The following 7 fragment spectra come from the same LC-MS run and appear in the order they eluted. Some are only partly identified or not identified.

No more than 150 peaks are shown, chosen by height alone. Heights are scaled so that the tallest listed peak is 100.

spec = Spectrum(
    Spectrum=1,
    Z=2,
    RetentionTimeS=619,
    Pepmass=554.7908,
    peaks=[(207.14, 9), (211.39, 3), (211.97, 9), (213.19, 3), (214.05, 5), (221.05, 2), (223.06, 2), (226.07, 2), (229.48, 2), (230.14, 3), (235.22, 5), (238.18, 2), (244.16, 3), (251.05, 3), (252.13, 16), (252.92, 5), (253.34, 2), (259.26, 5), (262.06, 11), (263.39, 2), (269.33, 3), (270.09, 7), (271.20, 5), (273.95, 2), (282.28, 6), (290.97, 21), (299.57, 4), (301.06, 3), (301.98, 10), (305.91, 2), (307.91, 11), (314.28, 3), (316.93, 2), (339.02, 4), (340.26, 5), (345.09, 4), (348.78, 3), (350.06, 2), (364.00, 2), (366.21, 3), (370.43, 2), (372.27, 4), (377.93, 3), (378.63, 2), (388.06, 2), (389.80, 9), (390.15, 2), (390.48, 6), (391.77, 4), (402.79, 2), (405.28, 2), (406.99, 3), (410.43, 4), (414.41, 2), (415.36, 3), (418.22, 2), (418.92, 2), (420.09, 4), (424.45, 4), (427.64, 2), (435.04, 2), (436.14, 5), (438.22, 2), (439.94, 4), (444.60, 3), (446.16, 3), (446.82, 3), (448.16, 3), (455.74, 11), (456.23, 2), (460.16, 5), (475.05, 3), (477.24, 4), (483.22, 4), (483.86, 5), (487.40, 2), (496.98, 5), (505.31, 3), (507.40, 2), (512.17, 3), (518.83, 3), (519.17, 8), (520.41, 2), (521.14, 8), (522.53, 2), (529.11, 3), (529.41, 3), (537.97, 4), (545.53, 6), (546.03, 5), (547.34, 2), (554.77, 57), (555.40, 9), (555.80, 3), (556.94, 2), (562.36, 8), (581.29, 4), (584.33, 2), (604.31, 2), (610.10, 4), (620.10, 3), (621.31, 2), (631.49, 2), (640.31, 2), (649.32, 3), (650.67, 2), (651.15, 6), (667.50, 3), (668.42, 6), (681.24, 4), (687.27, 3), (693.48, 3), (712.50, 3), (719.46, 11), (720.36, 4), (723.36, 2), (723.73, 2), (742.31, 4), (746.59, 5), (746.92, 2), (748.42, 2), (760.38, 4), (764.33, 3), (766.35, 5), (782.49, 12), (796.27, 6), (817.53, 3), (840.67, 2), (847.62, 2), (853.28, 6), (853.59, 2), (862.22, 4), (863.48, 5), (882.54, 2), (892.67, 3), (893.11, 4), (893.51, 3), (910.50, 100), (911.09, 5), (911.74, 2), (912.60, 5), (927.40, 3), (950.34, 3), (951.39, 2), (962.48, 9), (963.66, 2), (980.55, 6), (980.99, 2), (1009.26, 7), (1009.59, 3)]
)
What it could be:
1. VVGGPHGDKDK, probability 99%
Modified residues: none; Monoisotopic mass: 1107.5673 Da; Bond coverage: 6 of 10; Protein match: BTB/POZ domain-containing protein KCTD3 (KCTD3, Q9Y597); Organism: Homo sapiens; Order not fixed by the main ion series: G3-H6, G7-D8
Peaks accounted for: y2 = 262.06, y5 = 562.36, y9 = 910.50, y9++ = 455.74, y10 = 1009.59, b8 = 719.46, b10 = 962.48, y7-H2O++ = 389.80, b8 isotope = 720.36, b10 isotope = 963.66

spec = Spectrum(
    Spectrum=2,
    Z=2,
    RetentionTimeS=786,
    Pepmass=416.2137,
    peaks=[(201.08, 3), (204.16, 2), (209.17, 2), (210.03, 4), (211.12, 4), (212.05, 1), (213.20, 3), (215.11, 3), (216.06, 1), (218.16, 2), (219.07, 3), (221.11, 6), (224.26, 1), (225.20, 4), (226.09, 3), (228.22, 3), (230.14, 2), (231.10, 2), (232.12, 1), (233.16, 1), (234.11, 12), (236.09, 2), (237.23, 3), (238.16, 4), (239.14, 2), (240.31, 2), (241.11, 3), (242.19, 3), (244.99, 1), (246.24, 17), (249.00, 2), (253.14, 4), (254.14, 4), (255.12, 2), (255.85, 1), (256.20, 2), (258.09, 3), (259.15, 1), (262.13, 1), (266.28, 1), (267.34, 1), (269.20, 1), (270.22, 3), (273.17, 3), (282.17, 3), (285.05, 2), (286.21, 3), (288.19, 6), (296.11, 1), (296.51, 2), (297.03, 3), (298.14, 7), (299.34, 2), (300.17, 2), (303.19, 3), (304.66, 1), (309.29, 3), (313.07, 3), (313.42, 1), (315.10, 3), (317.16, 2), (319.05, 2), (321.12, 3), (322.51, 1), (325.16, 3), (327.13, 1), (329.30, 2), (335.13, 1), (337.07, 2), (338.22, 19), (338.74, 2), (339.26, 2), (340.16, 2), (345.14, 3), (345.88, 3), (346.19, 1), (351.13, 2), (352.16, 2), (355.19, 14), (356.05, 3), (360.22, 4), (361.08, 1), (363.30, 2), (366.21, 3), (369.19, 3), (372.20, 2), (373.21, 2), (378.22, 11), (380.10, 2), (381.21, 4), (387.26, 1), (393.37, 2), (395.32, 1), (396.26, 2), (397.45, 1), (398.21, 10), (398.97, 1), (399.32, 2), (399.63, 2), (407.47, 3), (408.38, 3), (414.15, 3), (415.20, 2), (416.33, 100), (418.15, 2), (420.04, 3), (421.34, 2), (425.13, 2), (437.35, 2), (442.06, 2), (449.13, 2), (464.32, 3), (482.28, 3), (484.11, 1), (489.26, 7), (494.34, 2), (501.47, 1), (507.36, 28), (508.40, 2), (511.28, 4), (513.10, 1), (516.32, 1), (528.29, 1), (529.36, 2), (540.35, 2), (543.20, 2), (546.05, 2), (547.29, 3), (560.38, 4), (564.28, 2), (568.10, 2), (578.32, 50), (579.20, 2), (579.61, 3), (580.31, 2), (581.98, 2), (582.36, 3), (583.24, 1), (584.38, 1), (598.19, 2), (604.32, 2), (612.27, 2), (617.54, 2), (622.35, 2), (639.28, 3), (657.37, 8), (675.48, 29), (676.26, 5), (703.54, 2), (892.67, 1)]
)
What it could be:
1. GVPAEGSSK, probability 99%
Modified residues: none; Monoisotopic mass: 830.4134 Da; Bond coverage: 6 of 8; Protein match: Uncharacterized protein C15orf39 (C15orf39, Q6ZRI6); Organism: Homo sapiens; Order not fixed by the main ion series: G1-V2, S8-K9
Peaks accounted for: y2 = 234.11, y4 = 378.22, y5 = 507.36, y6 = 578.32, y7 = 675.48, y7++ = 338.22, b3 = 254.14, b4 = 325.16, b6 = 511.28, y4-H2O = 360.22, y5-H2O = 489.26, b7-H2O = 580.31, y4-H2O isotope = 361.08, y5 isotope = 508.40, y6 isotope = 579.20

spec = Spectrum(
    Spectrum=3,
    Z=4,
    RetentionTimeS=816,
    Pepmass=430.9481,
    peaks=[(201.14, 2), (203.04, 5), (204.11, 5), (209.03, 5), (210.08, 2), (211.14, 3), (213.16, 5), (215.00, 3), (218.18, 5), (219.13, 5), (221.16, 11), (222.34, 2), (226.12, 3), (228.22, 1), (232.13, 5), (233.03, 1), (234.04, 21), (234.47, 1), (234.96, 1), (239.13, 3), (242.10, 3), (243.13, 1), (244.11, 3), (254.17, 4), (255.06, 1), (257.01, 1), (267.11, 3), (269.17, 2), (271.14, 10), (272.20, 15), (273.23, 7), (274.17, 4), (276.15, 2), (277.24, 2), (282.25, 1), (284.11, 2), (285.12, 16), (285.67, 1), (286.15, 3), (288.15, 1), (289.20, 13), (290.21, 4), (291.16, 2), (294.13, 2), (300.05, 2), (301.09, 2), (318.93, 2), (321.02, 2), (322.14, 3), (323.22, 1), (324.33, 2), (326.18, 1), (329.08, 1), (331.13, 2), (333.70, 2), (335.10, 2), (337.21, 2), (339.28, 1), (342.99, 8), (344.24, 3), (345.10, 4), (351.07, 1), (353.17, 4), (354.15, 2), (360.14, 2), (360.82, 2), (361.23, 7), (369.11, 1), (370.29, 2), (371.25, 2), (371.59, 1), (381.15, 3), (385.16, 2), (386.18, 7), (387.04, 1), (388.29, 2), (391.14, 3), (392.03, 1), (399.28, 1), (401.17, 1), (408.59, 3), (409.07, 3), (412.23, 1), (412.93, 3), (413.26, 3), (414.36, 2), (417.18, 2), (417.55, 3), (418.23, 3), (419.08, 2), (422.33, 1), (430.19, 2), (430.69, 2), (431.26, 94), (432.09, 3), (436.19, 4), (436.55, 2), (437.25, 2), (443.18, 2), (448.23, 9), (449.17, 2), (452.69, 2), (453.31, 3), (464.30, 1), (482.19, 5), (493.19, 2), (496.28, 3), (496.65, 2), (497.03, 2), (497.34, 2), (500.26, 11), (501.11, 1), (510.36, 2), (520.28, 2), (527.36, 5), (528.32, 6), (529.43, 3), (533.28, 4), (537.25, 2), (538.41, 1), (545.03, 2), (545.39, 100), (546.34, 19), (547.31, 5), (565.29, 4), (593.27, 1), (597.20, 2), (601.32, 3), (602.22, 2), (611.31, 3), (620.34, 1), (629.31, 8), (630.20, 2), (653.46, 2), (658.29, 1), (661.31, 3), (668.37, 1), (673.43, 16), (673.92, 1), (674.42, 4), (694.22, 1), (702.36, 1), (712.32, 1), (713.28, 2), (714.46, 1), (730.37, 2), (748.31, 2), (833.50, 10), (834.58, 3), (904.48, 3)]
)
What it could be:
1. M[+15.9949]HTGGETSAC[+57.0215]KPSSVR, probability 98%
Modified residues: oxidation on M1 and carbamidomethylation on C10; Monoisotopic mass: 1719.7669 Da; Bond coverage: 11 of 15; Protein match: Dual specificity tyrosine-phosphorylation-regulated kinase 1A (DYRK1A, Q13627); Organism: Homo sapiens; Order not fixed by the main ion series: M1-H2, S14-R16
Peaks accounted for: y3 = 361.23, y4 = 448.23, y5 = 545.39, y6 = 673.43, y7 = 833.50, y8 = 904.48, b2 = 285.12, b3 = 386.18, b5 = 500.26, b6 = 629.31, b7 = 730.37, y5-H2O = 527.36, b2-H2O = 267.11, b5-H2O = 482.19, b3 isotope = 387.04, y4 isotope = 449.17, b5 isotope = 501.11, y5 isotope = 546.34, b6 isotope = 630.20, y7 isotope = 834.58

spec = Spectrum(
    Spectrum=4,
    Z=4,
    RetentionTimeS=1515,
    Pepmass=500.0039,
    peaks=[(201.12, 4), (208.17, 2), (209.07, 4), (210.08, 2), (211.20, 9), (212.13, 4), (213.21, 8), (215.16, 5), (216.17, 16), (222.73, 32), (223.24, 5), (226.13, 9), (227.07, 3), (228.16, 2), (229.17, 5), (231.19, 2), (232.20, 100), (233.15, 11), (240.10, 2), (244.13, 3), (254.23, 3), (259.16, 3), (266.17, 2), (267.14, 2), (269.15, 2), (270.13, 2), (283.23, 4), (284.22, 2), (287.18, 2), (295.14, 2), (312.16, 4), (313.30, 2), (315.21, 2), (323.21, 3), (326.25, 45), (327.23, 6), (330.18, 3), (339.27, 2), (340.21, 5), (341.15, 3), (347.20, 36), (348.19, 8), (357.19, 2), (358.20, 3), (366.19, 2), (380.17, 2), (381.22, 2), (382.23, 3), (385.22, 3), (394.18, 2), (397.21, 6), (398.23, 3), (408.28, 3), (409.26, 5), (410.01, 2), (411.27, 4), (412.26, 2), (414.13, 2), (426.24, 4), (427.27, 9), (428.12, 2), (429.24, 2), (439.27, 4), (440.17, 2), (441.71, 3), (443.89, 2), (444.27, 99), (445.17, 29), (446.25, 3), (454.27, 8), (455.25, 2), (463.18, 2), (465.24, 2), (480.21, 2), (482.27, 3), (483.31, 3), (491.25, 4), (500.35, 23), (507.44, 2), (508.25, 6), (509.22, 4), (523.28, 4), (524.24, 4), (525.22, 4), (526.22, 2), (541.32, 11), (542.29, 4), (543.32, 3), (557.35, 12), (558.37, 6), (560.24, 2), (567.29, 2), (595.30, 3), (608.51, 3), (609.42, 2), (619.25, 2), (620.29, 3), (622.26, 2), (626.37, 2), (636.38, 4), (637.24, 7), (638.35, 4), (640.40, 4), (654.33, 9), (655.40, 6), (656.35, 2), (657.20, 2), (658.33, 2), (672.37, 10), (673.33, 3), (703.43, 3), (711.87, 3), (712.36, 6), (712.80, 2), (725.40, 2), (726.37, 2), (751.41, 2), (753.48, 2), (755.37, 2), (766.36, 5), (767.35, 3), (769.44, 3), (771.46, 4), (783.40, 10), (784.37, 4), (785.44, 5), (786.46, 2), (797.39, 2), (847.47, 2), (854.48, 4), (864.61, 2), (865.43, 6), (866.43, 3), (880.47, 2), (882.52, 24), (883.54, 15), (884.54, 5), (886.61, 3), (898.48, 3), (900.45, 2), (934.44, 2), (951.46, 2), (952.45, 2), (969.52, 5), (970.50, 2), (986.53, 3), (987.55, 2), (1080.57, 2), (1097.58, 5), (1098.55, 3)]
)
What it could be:
1. ENNGKEEVSKPLDIPDGR, probability 99%
Modified residues: none; Monoisotopic mass: 1995.9861 Da; Bond coverage: 8 of 17; Protein match: Glucocorticoid-induced transcript 1 protein (GLCCI1, Q86VQ1); Organism: Homo sapiens; Order not fixed by the main ion series: E1-N2, G4-K10, L12-D13, G17-R18
Peaks accounted for: y2 = 232.20, y3 = 347.20, y4 = 444.27, y4++ = 222.73, y5 = 557.35, y7 = 785.44, y8 = 882.52, b2 = 244.13, b3 = 358.20, y4-NH3 = 427.27, b2-H2O = 226.13, b7-H2O = 783.40, a2 = 216.17, y6 or b6 = 672.37, y4-NH3 isotope = 428.12, y4 isotope = 445.17, y7 isotope = 786.46

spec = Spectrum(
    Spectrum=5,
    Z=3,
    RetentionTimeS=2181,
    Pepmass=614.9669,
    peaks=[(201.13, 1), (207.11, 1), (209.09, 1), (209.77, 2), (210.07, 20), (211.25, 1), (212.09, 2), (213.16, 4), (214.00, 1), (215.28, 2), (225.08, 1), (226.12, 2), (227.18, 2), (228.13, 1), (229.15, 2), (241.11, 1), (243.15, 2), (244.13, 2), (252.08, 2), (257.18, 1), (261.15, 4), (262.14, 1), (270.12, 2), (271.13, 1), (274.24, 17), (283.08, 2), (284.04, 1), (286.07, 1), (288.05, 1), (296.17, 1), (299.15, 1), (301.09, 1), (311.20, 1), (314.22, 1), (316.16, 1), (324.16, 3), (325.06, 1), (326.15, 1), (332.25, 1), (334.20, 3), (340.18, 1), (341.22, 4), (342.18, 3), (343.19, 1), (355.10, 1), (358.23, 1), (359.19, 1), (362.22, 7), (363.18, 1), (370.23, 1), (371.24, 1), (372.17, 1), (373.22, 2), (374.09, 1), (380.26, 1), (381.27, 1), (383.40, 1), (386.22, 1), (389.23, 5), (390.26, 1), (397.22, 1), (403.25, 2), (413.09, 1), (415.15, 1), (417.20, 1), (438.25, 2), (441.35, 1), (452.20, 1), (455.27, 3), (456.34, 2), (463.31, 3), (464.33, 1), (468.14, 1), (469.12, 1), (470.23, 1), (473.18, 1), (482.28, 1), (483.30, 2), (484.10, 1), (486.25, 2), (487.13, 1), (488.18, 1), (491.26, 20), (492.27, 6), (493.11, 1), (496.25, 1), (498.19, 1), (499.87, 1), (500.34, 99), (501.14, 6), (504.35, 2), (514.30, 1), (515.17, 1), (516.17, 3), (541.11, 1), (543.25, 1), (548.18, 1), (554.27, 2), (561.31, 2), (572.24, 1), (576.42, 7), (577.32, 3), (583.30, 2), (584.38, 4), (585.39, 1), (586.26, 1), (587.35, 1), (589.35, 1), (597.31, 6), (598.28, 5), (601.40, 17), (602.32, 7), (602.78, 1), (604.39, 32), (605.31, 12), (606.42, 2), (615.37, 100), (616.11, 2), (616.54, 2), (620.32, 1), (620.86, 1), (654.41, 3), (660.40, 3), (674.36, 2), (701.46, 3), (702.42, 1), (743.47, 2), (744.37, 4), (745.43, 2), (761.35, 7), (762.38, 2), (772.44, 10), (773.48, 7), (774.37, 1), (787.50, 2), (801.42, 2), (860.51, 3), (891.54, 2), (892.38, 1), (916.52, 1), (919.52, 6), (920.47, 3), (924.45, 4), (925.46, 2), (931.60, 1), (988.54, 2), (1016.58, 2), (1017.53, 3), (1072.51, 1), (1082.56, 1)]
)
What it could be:
1. [-17.0265]-QLHEIPAFYC[+57.0215]PDKNK, probability 99%
Modified residues: cyclisation to pyroglutamate on the N-terminus and carbamidomethylation on C10; Monoisotopic mass: 1841.8771 Da; Bond coverage: 11 of 14; Protein match: Protein FAM117B (FAM117B, Q6P1L5); Organism: Homo sapiens; Order not fixed by the main ion series: Q1-H3, N14-K15
Peaks accounted for: y2 = 261.15, y3 = 389.23, y4 = 504.35, y5 = 601.40, y6 = 761.35, y7 = 924.45, b3 = 362.22, b4 = 491.26, b5 = 604.39, b6 = 701.46, b7 = 772.44, b8 = 919.52, y2-H2O = 243.15, y2-NH3 = 244.13, y5-NH3 = 584.38, y6-NH3 = 744.37, a3 = 334.20, b3 isotope = 363.18, y3 isotope = 390.26, b4 isotope = 492.27, y5-NH3 isotope = 585.39, y5 isotope = 602.32, b5 isotope = 605.31, b6 isotope = 702.42, y6-NH3 isotope = 745.43, y6 isotope = 762.38, b8 isotope = 920.47, y7 isotope = 925.46

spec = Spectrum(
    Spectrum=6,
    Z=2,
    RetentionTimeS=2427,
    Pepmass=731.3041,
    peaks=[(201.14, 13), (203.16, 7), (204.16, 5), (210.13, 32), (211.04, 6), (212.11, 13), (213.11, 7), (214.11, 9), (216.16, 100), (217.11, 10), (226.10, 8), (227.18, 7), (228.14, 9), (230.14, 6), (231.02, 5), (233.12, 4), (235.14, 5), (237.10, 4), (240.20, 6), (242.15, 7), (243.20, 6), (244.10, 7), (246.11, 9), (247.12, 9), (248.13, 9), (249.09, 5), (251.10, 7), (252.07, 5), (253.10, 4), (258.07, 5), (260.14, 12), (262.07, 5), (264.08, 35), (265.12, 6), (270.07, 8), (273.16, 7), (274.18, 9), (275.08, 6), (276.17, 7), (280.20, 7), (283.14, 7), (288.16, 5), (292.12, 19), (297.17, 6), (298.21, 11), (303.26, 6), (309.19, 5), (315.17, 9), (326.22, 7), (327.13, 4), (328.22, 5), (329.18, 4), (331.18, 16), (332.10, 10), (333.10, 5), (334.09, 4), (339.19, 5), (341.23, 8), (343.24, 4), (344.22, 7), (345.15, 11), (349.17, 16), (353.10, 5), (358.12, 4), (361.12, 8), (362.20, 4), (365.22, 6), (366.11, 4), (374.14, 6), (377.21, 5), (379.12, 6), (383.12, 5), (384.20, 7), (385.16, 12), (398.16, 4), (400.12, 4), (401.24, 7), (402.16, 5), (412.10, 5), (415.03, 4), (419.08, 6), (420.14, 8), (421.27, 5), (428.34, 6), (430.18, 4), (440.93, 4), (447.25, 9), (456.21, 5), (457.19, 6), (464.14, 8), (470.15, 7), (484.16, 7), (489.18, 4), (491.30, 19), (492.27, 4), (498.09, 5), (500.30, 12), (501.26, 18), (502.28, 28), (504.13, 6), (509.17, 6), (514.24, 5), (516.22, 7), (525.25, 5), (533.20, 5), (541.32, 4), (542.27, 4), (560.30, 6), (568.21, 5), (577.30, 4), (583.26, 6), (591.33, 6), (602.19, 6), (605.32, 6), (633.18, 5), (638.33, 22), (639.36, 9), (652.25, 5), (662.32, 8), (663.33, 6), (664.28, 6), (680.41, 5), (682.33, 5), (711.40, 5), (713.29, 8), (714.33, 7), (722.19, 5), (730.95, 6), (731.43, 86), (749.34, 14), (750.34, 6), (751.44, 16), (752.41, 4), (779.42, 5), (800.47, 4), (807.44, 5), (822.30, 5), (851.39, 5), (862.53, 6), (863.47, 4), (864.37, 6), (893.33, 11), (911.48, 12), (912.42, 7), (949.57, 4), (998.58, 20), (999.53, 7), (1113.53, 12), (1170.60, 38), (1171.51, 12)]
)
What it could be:
1. C[+57.0215]MGDSC[+57.0215]IFC[+57.0215]ALK, probability 99%
Modified residues: carbamidomethylation on C1, carbamidomethylation on C6 and carbamidomethylation on C9; Monoisotopic mass: 1460.5920 Da; Bond coverage: 8 of 11; Protein match: Ubiquitin carboxyl-terminal hydrolase 54 (USP54, Q70EL1); Organism: Homo sapiens; Order not fixed by the main ion series: C1-M2, C9-A10, L11-K12
Peaks accounted for: y2 = 260.14, y4 = 491.30, y5 = 638.33, y6 = 751.44, y7 = 911.48, y8 = 998.58, y9 = 1113.53, y10 = 1170.60, b2 = 292.12, b3 = 349.17, b4 = 464.14, b2-H2O = 274.18, b5-H2O = 533.20, a2 = 264.08, y3 or b3-H2O = 331.18, y4 isotope = 492.27, y5 isotope = 639.36, y6 isotope = 752.41, y7 isotope = 912.42, y8 isotope = 999.53, y10 isotope = 1171.51

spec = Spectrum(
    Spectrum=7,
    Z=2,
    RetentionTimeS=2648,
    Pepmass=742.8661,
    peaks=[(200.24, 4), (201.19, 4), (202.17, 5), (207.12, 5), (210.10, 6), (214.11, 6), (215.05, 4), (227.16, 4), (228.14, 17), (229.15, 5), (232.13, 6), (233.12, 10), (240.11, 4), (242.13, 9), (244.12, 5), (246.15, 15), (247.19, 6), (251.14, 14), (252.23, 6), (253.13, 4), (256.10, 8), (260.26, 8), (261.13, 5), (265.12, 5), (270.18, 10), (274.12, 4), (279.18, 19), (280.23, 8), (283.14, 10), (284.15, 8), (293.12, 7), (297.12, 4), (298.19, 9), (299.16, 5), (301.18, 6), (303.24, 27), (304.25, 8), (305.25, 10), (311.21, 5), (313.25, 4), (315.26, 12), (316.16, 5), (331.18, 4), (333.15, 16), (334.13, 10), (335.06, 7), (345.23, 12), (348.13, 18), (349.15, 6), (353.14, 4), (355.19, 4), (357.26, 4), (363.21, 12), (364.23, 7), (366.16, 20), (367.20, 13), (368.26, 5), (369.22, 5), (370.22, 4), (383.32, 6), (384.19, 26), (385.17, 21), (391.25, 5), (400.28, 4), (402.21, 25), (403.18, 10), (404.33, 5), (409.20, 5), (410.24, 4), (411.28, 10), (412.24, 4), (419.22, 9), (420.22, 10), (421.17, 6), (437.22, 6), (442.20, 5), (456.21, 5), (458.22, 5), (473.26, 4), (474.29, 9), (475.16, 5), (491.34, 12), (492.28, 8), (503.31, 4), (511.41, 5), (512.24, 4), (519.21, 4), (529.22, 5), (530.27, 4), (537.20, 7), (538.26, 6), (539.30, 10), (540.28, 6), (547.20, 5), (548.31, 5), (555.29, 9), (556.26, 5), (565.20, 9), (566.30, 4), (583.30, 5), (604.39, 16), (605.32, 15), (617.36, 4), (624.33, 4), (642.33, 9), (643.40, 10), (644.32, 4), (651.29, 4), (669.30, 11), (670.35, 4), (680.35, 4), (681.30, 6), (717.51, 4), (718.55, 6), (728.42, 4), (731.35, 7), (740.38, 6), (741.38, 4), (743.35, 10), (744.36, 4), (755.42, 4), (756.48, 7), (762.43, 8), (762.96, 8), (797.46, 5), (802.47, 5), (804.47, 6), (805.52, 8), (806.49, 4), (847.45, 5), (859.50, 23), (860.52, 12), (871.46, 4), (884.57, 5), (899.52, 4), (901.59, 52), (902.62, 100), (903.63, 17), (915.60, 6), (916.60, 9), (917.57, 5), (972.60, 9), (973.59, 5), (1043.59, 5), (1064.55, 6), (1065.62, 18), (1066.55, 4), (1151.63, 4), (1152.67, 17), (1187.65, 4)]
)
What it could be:
1. GSTSSIIQQYSGTR, probability 75%
Peaks accounted for: y5 = 583.30, y10 = 1152.67, b3 = 246.15, b9 = 902.62, b3-H2O = 228.14, b5-H2O = 402.21, b8-H2O = 756.48, b9-H2O = 884.57, a4 = 305.25, y3-H2O or b4-H2O = 315.26, b4 or y3 = 333.15, b5 or y4 = 420.22, y9 or b10 = 1065.62, b9 isotope = 903.63

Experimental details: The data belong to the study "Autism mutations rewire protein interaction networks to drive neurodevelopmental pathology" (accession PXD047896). organism=Homo sapiens. Strep-tag affinity purification on MagStrep beads (KingFisher), on-bead reduction, alkylation and trypsin digestion, C18 desalting; NPC lysates processed by SP3 with Lys-C/trypsin; label-free LC-MS/MS on Orbitrap Fusion Lumos. Proteolysis was carried out with trypsin. Dissociation method: HCD. Fragment masses are of low resolution, good to about 0.5 m/z.